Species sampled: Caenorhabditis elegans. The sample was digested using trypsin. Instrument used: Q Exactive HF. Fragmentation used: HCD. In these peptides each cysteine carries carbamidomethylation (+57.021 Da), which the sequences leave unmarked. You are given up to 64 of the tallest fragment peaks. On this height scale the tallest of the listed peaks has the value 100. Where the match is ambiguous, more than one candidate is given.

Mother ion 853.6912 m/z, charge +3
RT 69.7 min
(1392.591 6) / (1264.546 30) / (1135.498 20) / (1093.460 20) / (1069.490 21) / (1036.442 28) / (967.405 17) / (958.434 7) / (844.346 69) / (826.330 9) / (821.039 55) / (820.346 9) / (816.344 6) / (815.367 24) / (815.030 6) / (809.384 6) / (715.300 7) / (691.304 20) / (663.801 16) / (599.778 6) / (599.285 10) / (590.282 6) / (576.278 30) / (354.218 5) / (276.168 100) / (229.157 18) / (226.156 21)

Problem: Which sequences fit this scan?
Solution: ENREGEEPKQEVS[+79.9663]FEDGQDTR (prob. 99%)

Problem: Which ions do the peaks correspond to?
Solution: 276.168 y2; 844.346 b7; 821.039 precursor-H3PO4 3+; 1264.546 y11-H3PO4; 576.278 y5; 1036.442 y9-H3PO4; 226.156 int. PK; 1069.490 b9; 1135.498 y10-H3PO4; 691.304 y6; 1093.460 b19-H3PO4 2+; 967.405 y8; 663.801 b11 2+; 599.285 b10 2+; 820.346 y7; 826.330 b7-H2O; 715.300 b6; 809.384 y14-H3PO4 2+; 1392.591 y12-H3PO4; 590.282 b10-H2O 2+; 354.218 int. PKQ

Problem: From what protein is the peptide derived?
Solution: Hyaluronan/mRNA-binding protein domain-containing protein (vig-1, H2KYR1), residues 131 to 151.

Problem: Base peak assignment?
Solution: m/z 276.168: y2, the last 2 residues (TR), charge 1+.

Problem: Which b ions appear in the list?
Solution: b6, b7, b9, b10 and b11.

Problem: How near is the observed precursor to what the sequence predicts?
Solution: Calculation gives m/z 853.6926, hence an error of -1.6 ppm.